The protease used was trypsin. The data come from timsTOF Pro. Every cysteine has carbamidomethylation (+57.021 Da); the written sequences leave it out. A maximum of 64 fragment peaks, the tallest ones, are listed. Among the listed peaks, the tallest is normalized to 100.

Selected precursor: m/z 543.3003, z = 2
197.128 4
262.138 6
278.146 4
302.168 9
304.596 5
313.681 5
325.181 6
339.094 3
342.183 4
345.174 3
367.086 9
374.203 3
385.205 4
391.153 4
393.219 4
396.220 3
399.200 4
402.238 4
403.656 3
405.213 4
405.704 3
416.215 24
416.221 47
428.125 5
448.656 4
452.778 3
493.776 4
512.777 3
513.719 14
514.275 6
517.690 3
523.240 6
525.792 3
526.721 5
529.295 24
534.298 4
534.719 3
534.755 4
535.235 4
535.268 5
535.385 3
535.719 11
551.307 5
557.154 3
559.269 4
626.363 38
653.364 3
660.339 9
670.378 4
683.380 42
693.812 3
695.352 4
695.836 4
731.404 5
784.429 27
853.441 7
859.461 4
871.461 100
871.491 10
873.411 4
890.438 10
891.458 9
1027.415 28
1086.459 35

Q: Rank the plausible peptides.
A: TISTGPIPGSR (prob. 99%)

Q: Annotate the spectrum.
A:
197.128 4 b(2)-H2O
262.138 6 unknown
278.146 4 unknown
302.168 9 b(3)
304.596 5 unknown
313.681 5 y(6)^2+
325.181 6 unknown
339.094 3 unknown
342.183 4 unknown
345.174 3 unknown
367.086 9 unknown
374.203 3 unknown
385.205 4 b(4)-H2O
391.153 4 unknown
393.219 4 unknown
396.220 3 unknown
399.200 4 y(4)-NH3
402.238 4 unknown
403.656 3 unknown
405.213 4 unknown
405.704 3 unknown
416.215 24 unknown
416.221 47 y(4)
428.125 5 unknown
448.656 4 unknown
452.778 3 unknown
493.776 4 unknown
512.777 3 unknown
513.719 14 unknown
514.275 6 unknown
517.690 3 unknown
523.240 6 unknown
525.792 3 unknown
526.721 5 unknown
529.295 24 unknown
534.298 4 precursor-H2O^2+
534.719 3 unknown
534.755 4 unknown
535.235 4 unknown
535.268 5 unknown
535.385 3 unknown
535.719 11 unknown
551.307 5 unknown
557.154 3 unknown
559.269 4 unknown
626.363 38 y(6)
653.364 3 unknown
660.339 9 unknown
670.378 4 b(7)
683.380 42 y(7)
693.812 3 unknown
695.352 4 unknown
695.836 4 unknown
731.404 5 unknown
784.429 27 y(8)
853.441 7 y(9)-H2O
859.461 4 unknown
871.461 100 y(9)
871.491 10 unknown
873.411 4 unknown
890.438 10 unknown
891.458 9 unknown
1027.415 28 unknown
1086.459 35 unknown

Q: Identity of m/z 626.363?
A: m/z 626.363 corresponds to y(6), i.e. the last 6 residues (PIPGSR), charge 1+.

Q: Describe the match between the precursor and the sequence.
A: The calculated m/z is 543.3011, so the error is -1.5 ppm.

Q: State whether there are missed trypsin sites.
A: No, none.

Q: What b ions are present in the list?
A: b3 and b7.